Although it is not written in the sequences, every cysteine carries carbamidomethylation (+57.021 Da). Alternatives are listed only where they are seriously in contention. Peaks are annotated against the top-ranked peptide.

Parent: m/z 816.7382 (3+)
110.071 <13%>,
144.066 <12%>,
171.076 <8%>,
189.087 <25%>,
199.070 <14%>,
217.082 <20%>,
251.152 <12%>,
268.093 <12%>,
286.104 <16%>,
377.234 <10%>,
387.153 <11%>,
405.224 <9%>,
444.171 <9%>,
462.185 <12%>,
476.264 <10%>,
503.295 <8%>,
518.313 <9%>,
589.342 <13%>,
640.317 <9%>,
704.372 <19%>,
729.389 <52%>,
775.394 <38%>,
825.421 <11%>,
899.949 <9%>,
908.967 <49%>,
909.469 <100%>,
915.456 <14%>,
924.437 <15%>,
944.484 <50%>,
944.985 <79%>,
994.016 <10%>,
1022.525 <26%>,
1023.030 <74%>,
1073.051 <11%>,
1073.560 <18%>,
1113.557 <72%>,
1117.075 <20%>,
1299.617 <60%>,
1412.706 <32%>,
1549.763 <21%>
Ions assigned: immonium H = 110.071, a2 = 189.087, b2-18 = 199.070, b2 = 217.082, HL internal = 251.152, b3-18 = 286.104, b4-18 = 387.153, PAVH internal = 405.224, b5-18 = 444.171, b5 = 462.185, y5 = 503.295, PAVHL internal = 518.313, y7 = 729.389, y15(2+) = 775.394, y18(2+) = 908.967, y18(2+) isotope = 909.469, y9 = 915.456, y19(2+) = 944.484, y19(2+) isotope = 944.985, y20(2+) = 994.016, y21(2+) = 1022.525, y22(2+) = 1073.051, y22(2+) isotope = 1073.560, y11 = 1113.557, y13 = 1299.617, y14 = 1412.706, y15 = 1549.763
Match: DTSTGVAPAVHLGEPTGEPESLAGR (secure, 99%)
Molecular formula: C103H166N30O39 | Monoisotopic mass: 2447.1928 Da | Precursor error: -0.0 ppm | Explained intensity: 78% | Bond coverage: 13 of 24 | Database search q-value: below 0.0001 | From protein: Activating signal cointegrator 1 complex subunit 3 family 1 ASCC3L1, putative (TGME49_223390, S8G5E6) | Protein positions: 24-48 | Protein's organism: Toxoplasma gondii | Precursor neutral mass: 2447.193 Da | Residues whose order the peaks leave open: D1-T2, P8-V10, G13-E14, P15-T16, G17-E18, P19-E20, S21-R25

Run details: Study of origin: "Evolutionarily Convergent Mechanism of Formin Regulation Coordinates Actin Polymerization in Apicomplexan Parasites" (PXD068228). Organism of origin: Toxoplasma gondii ME49. The digesting enzyme was trypsin. The mass spectrometer used for acquisition was Orbitrap Eclipse.